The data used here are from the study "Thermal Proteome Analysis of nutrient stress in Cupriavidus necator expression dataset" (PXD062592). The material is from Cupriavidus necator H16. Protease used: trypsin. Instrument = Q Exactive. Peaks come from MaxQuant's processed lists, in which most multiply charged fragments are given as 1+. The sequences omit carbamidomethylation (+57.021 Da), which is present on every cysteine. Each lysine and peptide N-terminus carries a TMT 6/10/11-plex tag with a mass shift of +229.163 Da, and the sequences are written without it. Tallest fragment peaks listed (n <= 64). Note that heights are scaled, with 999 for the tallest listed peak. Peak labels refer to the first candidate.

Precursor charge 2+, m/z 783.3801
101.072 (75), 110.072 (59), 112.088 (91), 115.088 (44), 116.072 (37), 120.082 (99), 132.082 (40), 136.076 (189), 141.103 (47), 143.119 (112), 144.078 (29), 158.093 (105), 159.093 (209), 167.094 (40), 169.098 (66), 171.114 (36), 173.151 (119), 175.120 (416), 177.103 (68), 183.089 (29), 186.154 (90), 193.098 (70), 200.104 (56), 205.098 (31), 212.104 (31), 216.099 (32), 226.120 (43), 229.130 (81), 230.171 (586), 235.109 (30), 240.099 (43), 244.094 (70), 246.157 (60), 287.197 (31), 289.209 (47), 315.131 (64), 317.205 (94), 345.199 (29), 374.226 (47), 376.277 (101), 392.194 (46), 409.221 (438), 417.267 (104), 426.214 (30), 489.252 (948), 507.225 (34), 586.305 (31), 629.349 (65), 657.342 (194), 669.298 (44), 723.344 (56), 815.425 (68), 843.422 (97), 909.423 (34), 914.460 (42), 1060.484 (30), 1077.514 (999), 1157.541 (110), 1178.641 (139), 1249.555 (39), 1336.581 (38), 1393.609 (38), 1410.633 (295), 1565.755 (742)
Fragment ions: {"175.120": "y1", "246.157": "y2", "409.221": "y3", "723.344": "y6", "909.423": "y7", "1077.514": "y9", "1249.555": "y11", "317.205": "b1", "374.226": "b2", "489.252": "b3", "586.305": "b4", "657.342": "b5", "843.422": "b6", "914.460": "b7", "1157.541": "b9", "158.093": "y1-NH3", "229.130": "y2-NH3", "392.194": "y3-NH3", "507.225": "y4-NH3", "1060.484": "y9-NH3", "289.209": "a1", "629.349": "a5", "815.425": "a6", "1565.755": "parent", "141.103": "int(PA-CO)", "169.098": "int(PA)", "200.104": "int(AQ)", "216.099": "int(QD-CO)", "235.109": "int(YA)", "244.094": "int(QD)", "315.131": "int(AQD)", "426.214": "int(PAWA)", "669.298": "int(PAWAQD)", "101.072": "immonium Q", "112.088": "immonium R-NH3", "136.076": "immonium Y", "159.093": "immonium W", "230.171": "cleaved tag"}
Proposed sequence: SGDPAWAQDYAR - very strong
Error: -1.1 ppm; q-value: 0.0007; Specificity: one end was not made by the enzyme